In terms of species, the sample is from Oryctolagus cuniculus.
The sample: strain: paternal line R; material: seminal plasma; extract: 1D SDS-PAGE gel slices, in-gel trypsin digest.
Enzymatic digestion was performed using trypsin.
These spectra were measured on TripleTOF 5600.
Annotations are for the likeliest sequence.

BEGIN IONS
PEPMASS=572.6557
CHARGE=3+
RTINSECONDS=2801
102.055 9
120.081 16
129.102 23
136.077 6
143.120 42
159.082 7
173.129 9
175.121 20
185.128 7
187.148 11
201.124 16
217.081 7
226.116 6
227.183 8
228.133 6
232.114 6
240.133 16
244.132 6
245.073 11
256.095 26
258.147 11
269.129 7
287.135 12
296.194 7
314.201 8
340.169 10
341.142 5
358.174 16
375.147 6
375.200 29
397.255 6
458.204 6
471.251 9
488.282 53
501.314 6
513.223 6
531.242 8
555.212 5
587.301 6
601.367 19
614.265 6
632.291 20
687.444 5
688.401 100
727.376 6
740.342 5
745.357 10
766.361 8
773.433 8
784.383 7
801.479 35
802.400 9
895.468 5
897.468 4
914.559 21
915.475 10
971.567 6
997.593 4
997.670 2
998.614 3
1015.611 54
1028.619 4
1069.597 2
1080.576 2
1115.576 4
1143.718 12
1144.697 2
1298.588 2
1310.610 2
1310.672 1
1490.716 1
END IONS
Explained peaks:
  175.121 y1 +R
  375.200 y3 +AE
  488.282 y4 +L
  601.367 y5 +I
  688.401 y6 +S
  801.479 y7 +I
  914.559 y8 +L
  1015.611 y9 +T
  1143.718 y10 +K
  773.433 y14^2+
  228.133 b3 +GIG
  802.400 b8
  915.475 b9 +L
  1115.576 b11 +IS
  287.135 y2-NH3
  358.174 y3-NH3
  471.251 y4-NH3
  997.593 y9-H2O
  784.383 b8-H2O
  897.468 b9-H2O
  143.120 a2
  173.129 int(IS-CO)
  185.128 int(LA)
  201.124 int(IS)
  217.081 int(TD)
  240.133 int(EK-H2O)
  258.147 int(EK)
  102.055 imm(E)
Plausible peptides:
  GIGTDEKTLISILAER, 99%
Modifications: none; Chemical formula: C74H130N20O26; Precursor mass error: -0.7 ppm; Share of listed intensity explained: 64%; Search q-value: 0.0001; Source protein: Annexin (ANXA3, G1TEM7); Taxon: Oryctolagus cuniculus; Order not shown by the fragments: G1-I2, T4-E6, A14-E15